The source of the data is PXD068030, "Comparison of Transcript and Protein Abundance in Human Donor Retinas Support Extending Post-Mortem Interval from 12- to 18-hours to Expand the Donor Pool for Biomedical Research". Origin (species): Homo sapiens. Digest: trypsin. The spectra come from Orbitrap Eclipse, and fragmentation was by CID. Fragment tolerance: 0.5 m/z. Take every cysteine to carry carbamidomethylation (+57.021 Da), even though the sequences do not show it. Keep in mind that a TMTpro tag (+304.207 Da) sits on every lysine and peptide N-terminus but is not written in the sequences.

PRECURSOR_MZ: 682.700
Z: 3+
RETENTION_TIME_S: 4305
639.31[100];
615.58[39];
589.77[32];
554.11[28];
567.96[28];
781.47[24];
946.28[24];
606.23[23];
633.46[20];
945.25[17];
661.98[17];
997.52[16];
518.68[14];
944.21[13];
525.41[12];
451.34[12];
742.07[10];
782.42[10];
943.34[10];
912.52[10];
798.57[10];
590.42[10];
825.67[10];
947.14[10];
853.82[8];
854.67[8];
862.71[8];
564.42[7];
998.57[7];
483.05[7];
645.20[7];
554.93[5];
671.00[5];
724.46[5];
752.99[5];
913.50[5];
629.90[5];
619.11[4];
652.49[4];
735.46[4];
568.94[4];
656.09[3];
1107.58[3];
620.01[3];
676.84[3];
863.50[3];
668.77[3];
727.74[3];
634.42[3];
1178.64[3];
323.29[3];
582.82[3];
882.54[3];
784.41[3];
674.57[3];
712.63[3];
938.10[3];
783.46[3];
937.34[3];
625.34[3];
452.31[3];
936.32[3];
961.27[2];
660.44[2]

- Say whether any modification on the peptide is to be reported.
  The answer is no.

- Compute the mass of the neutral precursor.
  Neutral mass: 2045.078 Da; formula: (m/z − 1.00728) × 3.

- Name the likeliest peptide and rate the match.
  1) SMVLFDHMGCLK, 0.99

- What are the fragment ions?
  451.34 y(1); 564.42 y(2); 724.46 y(3); 781.47 y(4); 912.52 y(5); 525.41 y(6) 2+; 582.82 y(7) 2+; 735.46 b(4); 882.54 b(5); 997.52 b(6); 567.96 b(7) 2+; 633.46 b(8) 2+; 661.98 b(9) 2+; 742.07 b(10) 2+; 798.57 b(11) 2+; 452.31 y(1) isotope; 782.42 y(4) isotope; 913.50 y(5) isotope; 998.57 b(6) isotope

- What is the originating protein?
  DNA topoisomerase 2-beta (TOP2B, Q02880), residues 1020 to 1031.

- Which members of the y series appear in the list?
  y1, y2, y3, y4, y5, y6 and y7.

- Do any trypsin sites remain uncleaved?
  None.